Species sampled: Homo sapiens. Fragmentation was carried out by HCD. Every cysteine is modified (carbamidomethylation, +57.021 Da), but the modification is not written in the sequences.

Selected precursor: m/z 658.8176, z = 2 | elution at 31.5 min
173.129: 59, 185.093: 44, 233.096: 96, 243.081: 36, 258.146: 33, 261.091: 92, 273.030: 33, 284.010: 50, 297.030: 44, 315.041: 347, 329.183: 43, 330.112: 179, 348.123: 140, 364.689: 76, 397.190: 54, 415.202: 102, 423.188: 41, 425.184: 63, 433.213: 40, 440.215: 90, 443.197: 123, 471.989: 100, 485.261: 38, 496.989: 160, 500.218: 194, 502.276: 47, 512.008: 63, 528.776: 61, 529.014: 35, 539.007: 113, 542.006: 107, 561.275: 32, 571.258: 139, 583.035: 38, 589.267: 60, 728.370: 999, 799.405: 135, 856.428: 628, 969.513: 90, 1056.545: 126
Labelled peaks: y4 at 502.276, y6 +PE at 728.370, y6^2+ at 364.689, y7 +A at 799.405, y8 +G at 856.428, y9 +I at 969.513, y9^2+ at 485.261, y10 +S at 1056.545, y10^2+ at 528.776, b2 +EM at 261.091, b3 +S at 348.123, b6 +IGA at 589.267, b2-H2O at 243.081, b3-H2O at 330.112, b4-H2O at 443.197, b5-H2O at 500.218, b6-H2O at 571.258, a2 at 233.096, a6 at 561.275, internal SIG at 258.146, internal SIGA at 329.183
Match: EMSIGAPEAQQR (confident)
Chemical formula: C53H89N17O20S
Mass error: +1.2 ppm
Matched intensity: 68%
Bonds covered: 6 of 11
Taxon: Homo sapiens
Measured neutral mass: 1315.621 Da
Residues the ladder does not order: E1-M2, P7-E8, A9-R12